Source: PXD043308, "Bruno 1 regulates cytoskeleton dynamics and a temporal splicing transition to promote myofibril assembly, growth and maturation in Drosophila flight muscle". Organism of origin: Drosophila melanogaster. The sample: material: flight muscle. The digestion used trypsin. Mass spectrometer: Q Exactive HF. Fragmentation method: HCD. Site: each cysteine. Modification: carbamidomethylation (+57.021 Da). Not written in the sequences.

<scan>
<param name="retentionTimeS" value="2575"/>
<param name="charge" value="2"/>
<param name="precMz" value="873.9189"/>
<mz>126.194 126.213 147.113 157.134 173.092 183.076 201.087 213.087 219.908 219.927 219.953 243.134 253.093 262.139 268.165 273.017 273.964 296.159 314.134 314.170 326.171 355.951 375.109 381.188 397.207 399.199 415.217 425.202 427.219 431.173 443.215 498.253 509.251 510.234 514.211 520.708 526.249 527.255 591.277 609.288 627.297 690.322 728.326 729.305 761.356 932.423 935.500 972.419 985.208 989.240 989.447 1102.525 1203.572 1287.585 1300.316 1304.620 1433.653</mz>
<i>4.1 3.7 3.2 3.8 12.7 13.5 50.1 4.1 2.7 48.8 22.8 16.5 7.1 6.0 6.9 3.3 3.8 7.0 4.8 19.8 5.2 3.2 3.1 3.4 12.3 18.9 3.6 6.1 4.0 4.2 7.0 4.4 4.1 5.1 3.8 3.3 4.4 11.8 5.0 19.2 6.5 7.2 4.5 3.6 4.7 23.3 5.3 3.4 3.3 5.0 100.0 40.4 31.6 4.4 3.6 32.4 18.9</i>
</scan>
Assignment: EAIETTIGGNAYQHDK
Certainty: 0.99
Could also be: nothing close
Modified residues: none; Backbone bonds with an ion: 13 of 15; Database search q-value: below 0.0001; From protein: Dynein light chain Tctex-type (Dlc90F, Q94524); Protein positions: 21-36; Organism: Drosophila melanogaster; Precursor neutral mass: 1745.823 Da
Peaks accounted for:
y(1)	147.113
a(2)	173.092
b(2)-H2O	183.076
b(2)	201.087
internal-IE	243.134
internal-HD	253.093
y(2)	262.139
b(3)-H2O	296.159
b(3)	314.170
y(3)-H2O	381.188
y(3)	399.199
a(4)	415.217
b(4)-H2O	425.202
b(4)	443.215
y(4)-H2O	509.251
y(4)-NH3	510.234
b(5)-H2O	526.249
y(4)	527.255
b(6)-H2O	627.297
y(5)	690.322
y(6)	761.356
y(8)	932.423
y(9)-NH3	972.419
y(9)	989.447
y(10)	1102.525
y(11)	1203.572
y(12)-NH3	1287.585
y(12)	1304.620
y(13)	1433.653